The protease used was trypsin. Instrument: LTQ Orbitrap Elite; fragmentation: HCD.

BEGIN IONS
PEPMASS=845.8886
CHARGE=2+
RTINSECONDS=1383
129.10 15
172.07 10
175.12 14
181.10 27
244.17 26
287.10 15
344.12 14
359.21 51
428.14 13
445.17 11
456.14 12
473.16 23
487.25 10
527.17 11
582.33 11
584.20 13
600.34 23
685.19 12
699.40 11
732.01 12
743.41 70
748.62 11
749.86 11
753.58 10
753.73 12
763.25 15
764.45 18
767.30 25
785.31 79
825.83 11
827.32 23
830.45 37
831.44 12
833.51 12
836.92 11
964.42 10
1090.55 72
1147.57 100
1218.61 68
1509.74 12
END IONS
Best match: [Carbamidomethyl]-GGDGEAGPYSPSSLPSR
Estimated confidence: weak
Alternative assignments: GGD[Carbamidomethyl]GEAGPYSPSSLPSR, very weak
Observed mass: 1689.763 Da
Fragment assignments for the first candidate: {"172.07": "b2", "175.12": "y1", "287.10": "b3", "344.12": "b4", "359.21": "y3", "445.17": "a5", "473.16": "b5", "743.41": "y7", "1090.55": "y10", "1147.57": "y11", "1218.61": "y12"}